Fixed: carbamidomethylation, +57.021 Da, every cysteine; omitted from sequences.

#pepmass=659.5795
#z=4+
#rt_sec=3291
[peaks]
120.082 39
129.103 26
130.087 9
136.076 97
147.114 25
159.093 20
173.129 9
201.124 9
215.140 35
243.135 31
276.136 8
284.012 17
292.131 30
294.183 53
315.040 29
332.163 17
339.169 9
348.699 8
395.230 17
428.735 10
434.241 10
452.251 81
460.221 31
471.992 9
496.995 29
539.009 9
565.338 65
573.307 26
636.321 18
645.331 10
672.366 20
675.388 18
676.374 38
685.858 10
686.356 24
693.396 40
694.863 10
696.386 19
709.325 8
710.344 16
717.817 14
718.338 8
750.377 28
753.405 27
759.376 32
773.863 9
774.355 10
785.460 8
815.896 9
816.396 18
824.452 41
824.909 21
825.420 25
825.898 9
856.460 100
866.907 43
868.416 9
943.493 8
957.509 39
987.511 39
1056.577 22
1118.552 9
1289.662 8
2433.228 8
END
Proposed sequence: SPFQLSEGKN(deam)VTVEMMYQIGTFK (99%)
Modified residues: deamidation on N10 | Molecular formula: C118H183N27O37S2 | Theoretical neutral mass: 2634.2710 Da | Error: +6.8 ppm | Protein: Serpin B11 (SERPINB11, Q96P15) | Taxon: Homo sapiens | Order taken from the database: S1-F3, S6-T12
Matched peaks: 120.082 (immonium F), 129.103 (y1-H2O), 130.087 (y1-NH3), 136.076 (immonium Y), 147.114 (y1), 173.129 (internal-LS-CO), 201.124 (internal-LS), 276.136 (internal-FQ), 292.131 (internal-YQ), 294.183 (y2), 332.163 (b3), 395.230 (y3), 428.735 (y7^2), 434.241 (y4-H2O), 452.251 (y4), 460.221 (b4), 565.338 (y5), 573.307 (b5), 636.321 (b12-H2O^2), 645.331 (b12^2), 675.388 (y6-H2O), 676.374 (y6-NH3), 685.858 (b13-H2O^2), 686.356 (b13-NH3^2), 693.396 (y6), 694.863 (b13^2), 750.377 (b14-H2O^2), 759.376 (b14^2), 815.896 (b15-H2O^2), 816.396 (b15-NH3^2), 824.909 (b15^2), 856.460 (y7), 987.511 (y8), 1118.552 (y9), 1289.662 (b12), 2433.228 (y21-H2O)

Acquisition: Organism of origin: Homo sapiens. Cleaved with trypsin. Peptides were fragmented with HCD.